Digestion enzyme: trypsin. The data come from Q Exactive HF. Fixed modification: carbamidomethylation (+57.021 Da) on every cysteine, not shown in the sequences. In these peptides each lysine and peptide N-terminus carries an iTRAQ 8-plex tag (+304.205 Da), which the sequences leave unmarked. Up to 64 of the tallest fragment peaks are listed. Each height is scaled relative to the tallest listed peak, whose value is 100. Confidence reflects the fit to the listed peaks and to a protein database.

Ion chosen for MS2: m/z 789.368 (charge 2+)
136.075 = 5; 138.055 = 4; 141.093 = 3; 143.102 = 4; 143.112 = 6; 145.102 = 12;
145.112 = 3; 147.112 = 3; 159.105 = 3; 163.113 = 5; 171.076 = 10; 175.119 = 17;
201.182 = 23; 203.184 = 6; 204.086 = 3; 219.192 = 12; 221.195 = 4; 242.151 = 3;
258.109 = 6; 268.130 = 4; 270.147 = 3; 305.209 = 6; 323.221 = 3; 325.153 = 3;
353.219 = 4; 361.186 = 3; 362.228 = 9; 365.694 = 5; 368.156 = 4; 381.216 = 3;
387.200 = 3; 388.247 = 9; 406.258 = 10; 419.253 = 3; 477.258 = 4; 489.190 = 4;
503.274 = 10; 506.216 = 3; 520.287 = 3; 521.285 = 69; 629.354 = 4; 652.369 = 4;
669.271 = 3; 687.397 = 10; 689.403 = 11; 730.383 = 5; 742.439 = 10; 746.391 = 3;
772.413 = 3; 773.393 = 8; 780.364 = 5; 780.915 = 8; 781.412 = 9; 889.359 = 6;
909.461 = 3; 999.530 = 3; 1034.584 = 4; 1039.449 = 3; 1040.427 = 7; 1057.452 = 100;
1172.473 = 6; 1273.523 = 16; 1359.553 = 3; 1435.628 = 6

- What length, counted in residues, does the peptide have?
  It contains 11 residues.

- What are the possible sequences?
  1. TDPAGYYCGNR | very strong, 99%

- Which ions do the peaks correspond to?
  y9: 1057.452
b2: 521.285
y1: 175.119
b2-H2O: 503.274
b1: 406.258
y9-NH3: 1040.427
tag ion: 305.209
y7: 889.359
y10: 1172.473
precursor-H2O^2: 780.364
imm. Y: 136.075
y4-NH3: 489.190
y5: 669.271
b5: 746.391
b6: 909.461
y4: 506.216